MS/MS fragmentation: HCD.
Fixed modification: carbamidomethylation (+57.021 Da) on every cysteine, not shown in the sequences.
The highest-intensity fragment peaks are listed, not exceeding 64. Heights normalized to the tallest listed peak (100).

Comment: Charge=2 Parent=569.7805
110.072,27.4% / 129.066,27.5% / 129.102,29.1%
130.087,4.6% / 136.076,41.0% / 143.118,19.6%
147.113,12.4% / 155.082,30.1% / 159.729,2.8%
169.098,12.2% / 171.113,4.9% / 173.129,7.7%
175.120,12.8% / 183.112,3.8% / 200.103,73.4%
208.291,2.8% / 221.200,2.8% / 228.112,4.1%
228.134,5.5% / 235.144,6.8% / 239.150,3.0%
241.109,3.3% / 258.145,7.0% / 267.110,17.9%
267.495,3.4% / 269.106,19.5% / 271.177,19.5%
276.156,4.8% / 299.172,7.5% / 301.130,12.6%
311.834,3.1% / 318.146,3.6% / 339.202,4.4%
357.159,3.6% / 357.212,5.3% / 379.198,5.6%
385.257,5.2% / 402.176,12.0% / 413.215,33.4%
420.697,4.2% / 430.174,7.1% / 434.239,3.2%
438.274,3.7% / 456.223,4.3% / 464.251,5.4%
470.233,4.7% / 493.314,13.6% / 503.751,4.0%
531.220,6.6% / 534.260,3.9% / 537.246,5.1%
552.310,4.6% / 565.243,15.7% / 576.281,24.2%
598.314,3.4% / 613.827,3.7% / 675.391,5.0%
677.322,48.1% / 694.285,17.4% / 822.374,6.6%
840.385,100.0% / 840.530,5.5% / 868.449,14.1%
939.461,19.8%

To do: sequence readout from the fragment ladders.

Converting the precursor at m/z 569.7805 (2+) to neutral mass gives 1137.546 Da.

y ladder from the C-terminus, baseline water + proton = 19.018:
y1 147.113: +128.095 = K
y2 276.156: +129.043 = E
y3 413.215: +137.059 = H
y4 576.281: +163.066 = Y
y5 677.322: +101.041 = T
y6 840.385: +163.063 = Y
y7 939.461: +99.076 = V
Delta (MH+ - last y): 199.09 = a gap that may be A + Q (this step gives no order)

From the N-terminus, the b series, with one proton (1.007) as its origin:
b? 129.066: +128.059 = a gap that may be Q, or A + G (this step gives no order)
b? 200.103: +71.037 = A
b? 299.172: +99.069 = V

So far the sequence reads {128.059}AVYTYHEK, with masses in place of the unread parts.

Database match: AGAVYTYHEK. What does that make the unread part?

128.059 Da is AG, whose residues add up to 128.059.
The peptide's calculated mass is 1137.545 Da.

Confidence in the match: 99%
Annotation: 110.072 = imm H | 129.066 = b2 | 129.102 = y1-H2O | 130.087 = y1-NH3 | 136.076 = imm Y | 143.118 = internal AV-CO | 147.113 = y1 | 171.113 = internal AV | 200.103 = b3 | 228.134 = internal GAV | 258.145 = y2-H2O | 267.110 = internal HE | 271.177 = a4 | 276.156 = y2 | 299.172 = b4 | 301.130 = internal YH | 402.176 = internal TYH | 413.215 = y3 | 420.697 = y6²⁺ | 430.174 = internal YHE | 470.233 = y7²⁺ | 531.220 = internal TYHE | 534.260 = y9²⁺ | 565.243 = internal YTYH | 576.281 = y4 | 677.322 = y5 | 822.374 = y6-H2O | 840.385 = y6 | 939.461 = y7